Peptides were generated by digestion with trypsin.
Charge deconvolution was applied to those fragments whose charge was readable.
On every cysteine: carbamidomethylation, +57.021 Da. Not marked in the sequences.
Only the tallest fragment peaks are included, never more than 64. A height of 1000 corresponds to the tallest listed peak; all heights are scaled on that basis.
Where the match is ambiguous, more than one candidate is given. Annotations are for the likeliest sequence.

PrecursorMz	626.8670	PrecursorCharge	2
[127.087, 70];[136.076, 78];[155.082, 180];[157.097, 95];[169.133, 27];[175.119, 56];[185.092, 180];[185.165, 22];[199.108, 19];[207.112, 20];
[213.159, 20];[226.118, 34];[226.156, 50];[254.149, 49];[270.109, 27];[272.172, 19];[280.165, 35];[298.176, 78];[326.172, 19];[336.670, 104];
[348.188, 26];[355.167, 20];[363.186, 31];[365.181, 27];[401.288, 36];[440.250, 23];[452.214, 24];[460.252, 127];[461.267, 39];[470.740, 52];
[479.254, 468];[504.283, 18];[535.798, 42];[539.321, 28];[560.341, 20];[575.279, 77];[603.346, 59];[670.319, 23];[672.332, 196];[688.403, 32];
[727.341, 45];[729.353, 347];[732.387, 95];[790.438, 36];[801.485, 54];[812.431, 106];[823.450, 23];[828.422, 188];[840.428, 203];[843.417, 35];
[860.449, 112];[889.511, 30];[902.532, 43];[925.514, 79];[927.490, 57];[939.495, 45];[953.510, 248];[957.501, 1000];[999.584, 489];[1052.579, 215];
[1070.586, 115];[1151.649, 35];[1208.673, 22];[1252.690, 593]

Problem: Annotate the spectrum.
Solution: y3 (348.188), y5 (560.341), y6 (688.403), y7 (801.485), y8 (902.532), y9 (999.584), b2 (155.082), b3 (254.149), a2 (127.087), a3 (226.156)

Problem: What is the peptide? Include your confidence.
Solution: GPVPTLQVINSK, 99%

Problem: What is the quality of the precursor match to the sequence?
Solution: The calculated m/z equals 626.8666; accordingly, the error equals +0.6 ppm.

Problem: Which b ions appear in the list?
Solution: b2 and b3.

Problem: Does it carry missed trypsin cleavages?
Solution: Count: 0.

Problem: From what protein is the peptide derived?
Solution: Protein bark beetle isoform X1 (LOC113497470, A0A7E5VX16, Trichoplusia ni), residues 1391 to 1402.